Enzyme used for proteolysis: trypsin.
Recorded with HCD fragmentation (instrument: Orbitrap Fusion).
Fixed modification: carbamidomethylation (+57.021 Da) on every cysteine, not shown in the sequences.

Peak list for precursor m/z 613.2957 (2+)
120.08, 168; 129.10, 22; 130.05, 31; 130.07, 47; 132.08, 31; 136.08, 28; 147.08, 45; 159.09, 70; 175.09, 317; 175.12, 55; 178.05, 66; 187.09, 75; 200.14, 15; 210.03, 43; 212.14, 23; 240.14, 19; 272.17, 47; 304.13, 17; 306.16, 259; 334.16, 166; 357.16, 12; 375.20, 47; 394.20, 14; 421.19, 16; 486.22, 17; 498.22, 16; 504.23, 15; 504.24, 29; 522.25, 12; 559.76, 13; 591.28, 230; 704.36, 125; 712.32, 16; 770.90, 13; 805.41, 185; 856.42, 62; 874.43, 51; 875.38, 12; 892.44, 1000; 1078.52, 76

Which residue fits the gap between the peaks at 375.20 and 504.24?
Subtraction gives 129.04, which matches the residue mass of glutamate (E) (129.04).

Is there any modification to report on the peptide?
Negative.

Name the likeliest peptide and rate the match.
FWSTISEAER (99%)

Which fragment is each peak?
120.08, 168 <immonium F>; 129.10, 22 <unassigned>; 130.05, 31 <unassigned>; 130.07, 47 <unassigned>; 132.08, 31 <unassigned>; 136.08, 28 <unassigned>; 147.08, 45 <unassigned>; 159.09, 70 <immonium W>; 175.09, 317 <unassigned>; 175.12, 55 <y1>; 178.05, 66 <unassigned>; 187.09, 75 <unassigned>; 200.14, 15 <unassigned>; 210.03, 43 <unassigned>; 212.14, 23 <unassigned>; 240.14, 19 <unassigned>; 272.17, 47 <unassigned>; 304.13, 17 <unassigned>; 306.16, 259 <a2>; 334.16, 166 <b2>; 357.16, 12 <unassigned>; 375.20, 47 <y3>; 394.20, 14 <y7-H2O 2+>; 421.19, 16 <b3>; 486.22, 17 <unassigned>; 498.22, 16 <unassigned>; 504.23, 15 <b4-H2O>; 504.24, 29 <y4>; 522.25, 12 <unassigned>; 559.76, 13 <unassigned>; 591.28, 230 <y5>; 704.36, 125 <y6>; 712.32, 16 <unassigned>; 770.90, 13 <unassigned>; 805.41, 185 <y7>; 856.42, 62 <unassigned>; 874.43, 51 <y8-H2O>; 875.38, 12 <unassigned>; 892.44, 1000 <y8>; 1078.52, 76 <y9>

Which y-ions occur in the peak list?
y1, y3, y4, y5, y6, y7, y8 and y9.

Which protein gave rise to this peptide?
Hypothetical (Diheme) protein (KsCSTR_07910, Q1PZE8, Kuenenia stuttgartiensis), residues 129 to 138 (other genes whose proteins hold it: 1).

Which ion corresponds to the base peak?
The ion y8 accounts for m/z 892.44: the last 8 residues (STISEAER), charge 1+.

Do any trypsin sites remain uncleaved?
The peptide contains none.